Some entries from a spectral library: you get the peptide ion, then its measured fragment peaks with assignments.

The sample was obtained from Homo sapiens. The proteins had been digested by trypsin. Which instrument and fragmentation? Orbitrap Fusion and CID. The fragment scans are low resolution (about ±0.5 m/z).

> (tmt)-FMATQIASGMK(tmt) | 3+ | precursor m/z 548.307
347.46:9;
352.91:7;
376.41:46 <y1>;
377.33:7;
395.59:4;
396.35:4;
404.54:8;
409.26:3;
447.49:4;
461.37:41 <b6++>;
462.29:7;
487.54:5;
496.16:7;
496.97:100 <b7++>;
497.80:23;
506.36:5;
507.36:35 <y2>;
508.33:12;
509.34:5;
510.45:4;
517.89:4;
526.44:4;
527.63:4;
528.52:4;
531.00:10;
532.06:8;
536.64:10;
539.18:7;
540.27:25 <b8++>;
540.88:12;
542.37:22 <parent-H2O+++>;
543.06:6;
559.06:4;
559.99:56;
560.81:19;
564.40:39 <y3>;
565.39:11 <y3 iso1>;
566.43:6;
568.79:25 <b9++ or y9++>;
569.53:16;
580.40:4;
625.58:6;
626.37:5;
633.33:5;
634.46:53;
635.31:10;
650.50:3;
651.44:36 <y4>;
652.37:15 <y4 iso1>;
653.27:5;
661.33:4;
674.31:3;
704.54:6;
722.37:7 <y5>;
731.00:17;
732.29:4;
744.35:7;
808.50:14 <b5>;
809.41:9 <b5 iso1>;
810.47:4;
834.51:6;
835.52:4;
921.59:7 <b6>;
922.64:5 <b6 iso1>
Match confidence: secure, 99%

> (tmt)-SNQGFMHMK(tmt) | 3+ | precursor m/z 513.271
230.22:7;
269.13:9;
280.30:6;
294.72:4;
308.81:11 <b4++>;
322.75:61 <y3++>;
323.68:7;
370.96:4;
376.35:70 <y1>;
377.30:8 <y1 iso1>;
382.39:6 <b5++>;
388.24:13 <y4++>;
389.04:5;
407.39:11;
448.37:4;
461.84:4 <y5++>;
479.36:6;
488.47:20;
489.22:6;
490.57:6;
491.43:5;
495.41:5;
497.54:6;
498.46:4;
502.36:25;
503.52:9;
504.58:4;
506.32:4;
507.38:100 <y2>;
508.36:17 <y2 iso1>;
516.45:9 <b7++>;
532.85:4;
559.39:6 <b3>;
568.03:8;
581.93:21 <b8++>;
582.89:4;
588.35:14;
589.32:4;
590.69:4;
616.39:33 <b4>;
617.33:11 <b4 iso1>;
618.45:5;
619.59:22;
620.39:5;
644.46:50 <y3>;
645.48:19 <y3 iso1>;
646.46:9;
654.78:7;
682.92:4;
690.25:15;
691.15:23;
692.12:21;
693.05:12;
735.47:3;
763.47:49 <b5>;
764.47:19 <b5 iso1>;
765.42:7;
775.45:13 <y4>;
776.44:5 <y4 iso1>;
866.53:5;
867.50:4;
894.47:77 <b6>;
895.47:30 <b6 iso1>;
896.46:13
Match confidence: secure, 99%

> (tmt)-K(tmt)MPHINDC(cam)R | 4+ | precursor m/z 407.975
160.12:3;
228.07:3;
238.11:4;
280.34:2;
294.38:11 <b1++>;
303.19:3;
308.96:25;
309.69:2;
315.99:1;
318.27:15 <b4+++ or y2-NH3>;
321.33:10;
330.74:6;
335.19:24 <y2>;
336.23:2;
339.20:14 <y5++>;
346.63:5;
351.75:2;
355.98:4;
359.84:11 <b2++>;
376.97:2;
381.88:2;
384.54:3;
386.54:4;
387.46:8;
390.26:3;
392.00:4;
393.07:8;
394.08:11 <b6+++>;
395.23:9;
397.37:2;
399.00:3;
400.12:2;
402.08:16;
426.73:6;
432.36:51 <b7+++>;
433.36:3;
441.06:29;
441.97:3;
448.45:1;
450.14:6 <y3>;
451.25:2 <y3 iso1>;
454.80:5;
456.05:2;
462.85:16;
463.89:3;
465.36:4;
476.26:7;
476.91:100 <b4++>;
478.00:6;
485.24:2;
491.24:5;
492.23:3;
526.44:3;
532.59:3;
533.60:3;
547.11:2;
564.21:24 <y4>;
565.18:4 <y4 iso1>;
566.04:1;
581.44:4;
634.29:9;
635.27:4;
677.28:5 <y5>;
678.35:2 <y5 iso1>
Match confidence: secure, 98%

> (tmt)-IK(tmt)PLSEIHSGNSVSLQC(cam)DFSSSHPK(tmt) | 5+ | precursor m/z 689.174
459.73:14;
473.36:58 <y2>;
474.34:17 <y2 iso1>;
510.03:18;
545.73:33;
546.43:13;
563.01:11;
563.85:50 <b6++>;
564.47:31;
568.89:59;
574.83:29;
575.61:9;
592.44:19;
593.22:16;
596.09:14;
598.33:19;
601.61:33;
602.23:43;
607.97:12;
620.60:36 <b7++>;
621.55:11;
624.89:10;
631.06:45;
636.85:29;
647.47:32 <y9++>;
657.11:9;
662.69:16;
667.49:10;
668.60:25;
671.44:12;
673.40:10;
674.64:28;
675.54:22;
676.59:10;
678.71:16;
680.74:21;
681.73:11;
682.50:10;
703.07:24;
704.12:10;
711.56:25;
717.48:27;
735.32:10;
739.20:18;
743.26:11;
766.83:12;
767.75:22;
768.56:21;
772.79:39 <y19+++>;
773.69:23;
803.02:23;
808.83:29;
809.60:20;
810.78:12;
811.62:100 <y12++>;
812.55:35;
817.65:12;
853.05:14;
861.16:26 <y13++>;
862.15:17;
902.18:15;
904.53:23 <y14++>;
990.18:13 <y16++>;
1033.76:15 <y17++>
Match confidence: secure, 99%

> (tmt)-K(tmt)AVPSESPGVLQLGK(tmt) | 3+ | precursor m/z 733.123
376.28:11 <y1>;
379.30:22 <b3++>;
433.30:52 <y2>;
521.03:22 <y8++>;
535.70:10;
546.47:33 <y3>;
560.30:14;
579.52:37 <b7++>;
623.65:12;
656.58:32 <b9++>;
657.42:10;
663.35:11;
674.43:41 <y4>;
675.52:14 <y4 iso1>;
678.38:26;
683.74:17;
691.34:33;
692.36:25;
697.98:12;
699.80:16;
700.55:27;
701.70:23;
703.43:14;
705.21:16;
706.12:77 <b10++>;
706.98:29;
709.14:19;
710.24:21;
711.31:17;
712.03:17;
713.41:11;
714.95:20;
716.40:24;
717.23:22;
718.32:13;
719.36:17;
720.10:100;
721.08:13;
721.84:26;
724.08:32;
724.85:13;
753.51:13 <b11-H2O++>;
755.83:13;
757.87:39;
760.36:14;
762.57:48 <b11++>;
763.55:19;
775.23:13;
787.56:24 <y5>;
818.05:13;
819.28:12;
826.38:21;
827.21:30;
883.32:56 <b13++>;
884.18:18;
893.48:14;
894.71:12;
925.41:10;
934.73:12;
1019.90:25;
1021.18:20;
1022.22:16;
1040.77:21 <y8>;
1157.71:18 <b7>
Match confidence: secure, 99%